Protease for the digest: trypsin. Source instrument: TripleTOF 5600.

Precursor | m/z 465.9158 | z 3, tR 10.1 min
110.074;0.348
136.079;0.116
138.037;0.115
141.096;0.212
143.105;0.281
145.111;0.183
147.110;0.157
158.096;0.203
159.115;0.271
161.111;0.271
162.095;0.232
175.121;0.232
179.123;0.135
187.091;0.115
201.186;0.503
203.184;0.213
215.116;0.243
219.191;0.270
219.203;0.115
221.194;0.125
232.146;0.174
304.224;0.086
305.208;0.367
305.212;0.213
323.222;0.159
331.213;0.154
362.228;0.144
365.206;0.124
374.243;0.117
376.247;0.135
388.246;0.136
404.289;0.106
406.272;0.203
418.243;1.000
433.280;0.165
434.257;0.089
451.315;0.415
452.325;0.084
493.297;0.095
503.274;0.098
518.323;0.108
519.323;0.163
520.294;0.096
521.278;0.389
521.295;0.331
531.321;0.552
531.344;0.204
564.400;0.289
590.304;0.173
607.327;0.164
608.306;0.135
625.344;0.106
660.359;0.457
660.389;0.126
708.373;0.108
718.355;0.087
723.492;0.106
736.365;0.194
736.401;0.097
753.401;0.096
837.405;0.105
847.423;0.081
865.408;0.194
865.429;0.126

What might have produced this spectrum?
* [iTRAQ8plex]-TDSQEISVGR (confident, 99%)

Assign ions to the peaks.
- 158.096: y1-NH3
- 175.121: y1
- 215.116: y2-NH3
- 232.146: y2
- 331.213: y3
- 418.243: y4
- 493.297: a2
- 503.274: b2-H2O
- 521.295: b2
- 531.321: y5
- 590.304: b3-H2O
- 660.359: y6
- 718.355: b4-H2O
- 736.365: b4
- 847.423: b5-H2O
- 865.429: b5